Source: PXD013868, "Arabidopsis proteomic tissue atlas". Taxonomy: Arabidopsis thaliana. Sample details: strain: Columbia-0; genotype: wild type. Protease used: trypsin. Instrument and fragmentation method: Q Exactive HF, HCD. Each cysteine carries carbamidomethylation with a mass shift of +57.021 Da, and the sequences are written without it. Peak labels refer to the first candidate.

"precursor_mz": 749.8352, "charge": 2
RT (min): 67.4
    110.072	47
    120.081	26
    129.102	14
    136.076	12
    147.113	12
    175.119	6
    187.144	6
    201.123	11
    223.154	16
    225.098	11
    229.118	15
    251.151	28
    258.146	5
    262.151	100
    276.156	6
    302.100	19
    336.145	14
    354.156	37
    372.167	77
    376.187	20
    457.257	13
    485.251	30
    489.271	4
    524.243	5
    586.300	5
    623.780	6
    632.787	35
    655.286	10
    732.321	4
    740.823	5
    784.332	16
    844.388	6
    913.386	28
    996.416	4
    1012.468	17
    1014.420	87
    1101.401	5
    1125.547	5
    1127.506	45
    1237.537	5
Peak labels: 175.12: y1, 262.15: y2, 524.24: y4, 655.29: y5, 784.33: y6, 1014.42: y8, 1127.51: y9, 632.79: y10++, 372.17: b3, 485.25: b4, 586.30: b5, 844.39: b7, 996.42: y8-H2O, 623.78: y10-H2O++, 354.16: b3-H2O, 457.26: a4, 740.82: p-H2O++, 223.15: int HL-CO, 225.10: int SH, 251.15: int HL, 110.07: H immonium, 120.08: F immonium
Suggested sequence: FSHLTEEMFDSR - 0.99
Modifications: none | Theoretical neutral mass: 1497.6558 Da | Precursor error: +0.0 ppm | Share of listed intensity explained: 75% | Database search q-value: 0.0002